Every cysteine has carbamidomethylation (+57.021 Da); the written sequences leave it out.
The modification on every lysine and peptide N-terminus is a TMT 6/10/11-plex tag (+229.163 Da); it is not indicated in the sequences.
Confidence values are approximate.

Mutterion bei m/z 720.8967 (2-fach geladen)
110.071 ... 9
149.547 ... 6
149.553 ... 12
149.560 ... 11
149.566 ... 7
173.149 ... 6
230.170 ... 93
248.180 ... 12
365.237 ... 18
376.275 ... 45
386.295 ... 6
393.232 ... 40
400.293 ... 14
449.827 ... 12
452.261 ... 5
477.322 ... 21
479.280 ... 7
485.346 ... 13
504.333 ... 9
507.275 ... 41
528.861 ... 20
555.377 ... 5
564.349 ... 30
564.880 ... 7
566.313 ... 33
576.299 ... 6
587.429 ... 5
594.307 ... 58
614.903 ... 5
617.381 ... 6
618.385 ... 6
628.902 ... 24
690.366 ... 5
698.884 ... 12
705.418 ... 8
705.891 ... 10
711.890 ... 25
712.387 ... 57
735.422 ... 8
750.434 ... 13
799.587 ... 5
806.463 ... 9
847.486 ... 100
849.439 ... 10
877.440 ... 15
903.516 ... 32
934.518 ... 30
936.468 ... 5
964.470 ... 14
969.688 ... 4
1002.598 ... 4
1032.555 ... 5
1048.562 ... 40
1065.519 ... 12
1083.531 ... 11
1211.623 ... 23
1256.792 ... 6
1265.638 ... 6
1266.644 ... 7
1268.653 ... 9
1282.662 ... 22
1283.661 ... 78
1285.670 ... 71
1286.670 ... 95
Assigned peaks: 376.275 is y1, 477.322 is y2, 564.349 is y3, 750.434 is y4, 847.486 is y5, 934.518 is y6, 1048.562 is y7, 393.232 is b1, 507.275 is b2, 594.307 is b3, 877.440 is b5, 964.470 is b6, 1065.519 is b7, 576.299 is b3-H2O, 365.237 is a1, 479.280 is a2, 566.313 is a3, 849.439 is a5, 711.890 is precursor-H2O²⁺, 712.387 is precursor-NH3²⁺, 230.170 is tag ion
Peptide matches:
1. YNSPWSTK (almost certain, 99%)
Molecular formula: C61[13C]8H103N13[15N]2O18 | Calculated monoisotopic mass: 1439.7815 Da | Intensity explained: 53% | Bond coverage: 7 of 7 | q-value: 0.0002 | From protein: Phosphoribosylformylglycinamidine synthase (CTHT_0031290, G0S4K1) | Neutral mass: 1439.779 Da

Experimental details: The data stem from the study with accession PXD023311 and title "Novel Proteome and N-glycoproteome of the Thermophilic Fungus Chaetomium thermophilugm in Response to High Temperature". The sample was taken from Thermochaetoides thermophila. Proteolysis was carried out with trypsin. These are HCD spectra acquired on Q Exactive Plus.